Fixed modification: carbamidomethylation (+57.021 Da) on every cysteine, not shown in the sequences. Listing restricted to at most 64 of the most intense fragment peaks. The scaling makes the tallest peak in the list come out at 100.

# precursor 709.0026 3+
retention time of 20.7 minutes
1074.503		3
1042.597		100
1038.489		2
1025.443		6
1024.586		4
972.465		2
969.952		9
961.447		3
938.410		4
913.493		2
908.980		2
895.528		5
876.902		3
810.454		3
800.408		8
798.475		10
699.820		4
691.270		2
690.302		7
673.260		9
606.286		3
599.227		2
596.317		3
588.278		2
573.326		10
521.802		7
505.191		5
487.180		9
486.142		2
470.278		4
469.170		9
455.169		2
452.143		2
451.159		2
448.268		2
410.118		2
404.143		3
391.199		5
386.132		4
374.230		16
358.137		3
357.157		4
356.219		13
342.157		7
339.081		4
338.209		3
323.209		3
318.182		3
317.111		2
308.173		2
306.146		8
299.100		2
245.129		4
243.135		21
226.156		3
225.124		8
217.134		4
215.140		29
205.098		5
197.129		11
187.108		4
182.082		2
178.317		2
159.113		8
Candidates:
#1 SVSVSTSHTTISGGGSRGGGGGGY (0.60)
#2 other (0.40)
Precursor neutral mass: 2123.986 Da
Marked peaks: y1 (182.082); y12 (938.410); y13 (1025.443); y20++ (876.902); y22++ (969.952); b2 (187.108); b23++ (972.465); y22-NH3++ (961.447); a2 (159.113)

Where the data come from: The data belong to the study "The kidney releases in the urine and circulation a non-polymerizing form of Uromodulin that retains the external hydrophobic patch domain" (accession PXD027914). Species of origin: Homo sapiens. Sample details: method: Orbitrap Fusion Lumos, chymotrypsin digest, EThcD. Enzyme used for proteolysis: chymotrypsin. Fragmentation type: HCD.